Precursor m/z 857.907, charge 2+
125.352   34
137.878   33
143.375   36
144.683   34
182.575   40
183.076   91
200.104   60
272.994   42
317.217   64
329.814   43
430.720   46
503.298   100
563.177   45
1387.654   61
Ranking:
  AQQNDESYYLWAVK	strong, 90%
Modifications: none; Molecular formula: C78H111N19O25; Intensity explained: 52%; Cleavages seen: 4 of 13; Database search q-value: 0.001
Fragment matches: 183.08 = b2-NH3, 200.10 = b2, 317.22 = y3, 503.30 = y4, 1387.65 = y11

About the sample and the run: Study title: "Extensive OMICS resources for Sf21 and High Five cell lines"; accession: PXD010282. The study's record names Spodoptera frugiperda and Trichoplusia ni. Recorded for this sample: strain: High Five; material: cells; extract: tryptic peptides, high pH reversed-phase prefractionated; method: MaxQuant Andromeda peak list, HCD FTMS. Peptides were produced with trypsin as the protease. The software merged each recognised isotope cluster into one peak at charge 1.